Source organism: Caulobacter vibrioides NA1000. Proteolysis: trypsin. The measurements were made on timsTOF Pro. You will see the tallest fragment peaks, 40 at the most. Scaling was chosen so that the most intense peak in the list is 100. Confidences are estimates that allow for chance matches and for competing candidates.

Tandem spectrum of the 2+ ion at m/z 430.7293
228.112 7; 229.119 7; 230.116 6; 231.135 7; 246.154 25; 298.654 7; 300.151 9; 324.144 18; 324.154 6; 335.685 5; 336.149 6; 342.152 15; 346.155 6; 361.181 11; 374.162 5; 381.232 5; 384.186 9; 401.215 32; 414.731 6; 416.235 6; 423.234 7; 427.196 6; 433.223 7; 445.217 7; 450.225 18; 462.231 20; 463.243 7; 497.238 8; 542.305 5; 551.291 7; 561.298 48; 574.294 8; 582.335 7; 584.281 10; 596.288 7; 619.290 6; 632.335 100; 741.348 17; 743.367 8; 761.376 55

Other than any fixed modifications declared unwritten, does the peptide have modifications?
No modification to report.

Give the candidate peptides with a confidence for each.
1) VEAVTDAR: 0.99

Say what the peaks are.
mz,ion
229.119,b_2
246.154,y_2
300.151,b_3
361.181,y_3
462.231,y_4
561.298,y_5
632.335,y_6
743.367,y_7-H2O
761.376,y_7

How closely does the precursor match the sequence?
The mass error is +4.8 ppm, as the calculated m/z is 430.7272.